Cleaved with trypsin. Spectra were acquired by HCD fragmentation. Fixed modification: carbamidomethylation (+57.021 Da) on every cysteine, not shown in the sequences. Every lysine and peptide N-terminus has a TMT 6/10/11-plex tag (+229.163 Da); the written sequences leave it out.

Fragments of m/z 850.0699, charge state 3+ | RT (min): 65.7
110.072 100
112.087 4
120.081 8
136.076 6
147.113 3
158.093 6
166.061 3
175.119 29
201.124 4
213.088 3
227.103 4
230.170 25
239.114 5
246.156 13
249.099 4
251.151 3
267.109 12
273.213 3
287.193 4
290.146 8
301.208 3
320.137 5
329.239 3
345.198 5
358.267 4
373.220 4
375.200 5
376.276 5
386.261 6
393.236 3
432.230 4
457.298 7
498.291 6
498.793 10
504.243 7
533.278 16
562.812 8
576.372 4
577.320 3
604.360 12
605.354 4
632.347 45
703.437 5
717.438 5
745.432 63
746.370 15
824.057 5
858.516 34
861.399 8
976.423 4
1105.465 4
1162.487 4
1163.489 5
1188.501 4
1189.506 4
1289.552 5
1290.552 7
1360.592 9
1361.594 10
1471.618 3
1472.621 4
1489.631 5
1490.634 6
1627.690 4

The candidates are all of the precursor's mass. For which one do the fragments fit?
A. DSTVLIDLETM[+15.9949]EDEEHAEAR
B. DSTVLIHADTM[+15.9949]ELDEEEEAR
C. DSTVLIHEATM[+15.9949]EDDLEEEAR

Answer: C
In terms of matched b and y ions, the counts are 9 for A, 11 for B and 16 for C.

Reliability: 99%
Annotated peaks:
imm. H 110.072
b5 745.432
b4 632.347
b6 858.516
y1 175.119
cleaved tag 230.170
b3 533.278
y6 746.370
y2 246.156
internal-HE 267.109
y12-CH4SO iso1 1361.594
y12-CH4SO 1360.592
y7 861.399
b8^2 562.812
y11-CH4SO iso1 1290.552
y4 504.243
y1-NH3 158.093
y13-CH4SO iso1 1490.634
b7^2 498.291
internal-HE-CO 239.114
y11-CH4SO 1289.552
a5 717.438
y13-CH4SO 1489.631
y3 375.200
b1 345.198
y9 1105.465
y10-CH4SO iso1 1189.506
y10-CH4SO 1188.501
internal-HE-H2O 249.099
b2 432.230
y8 976.423
internal-TV 201.124
imm. R-NH3 112.087
internal-IH 251.151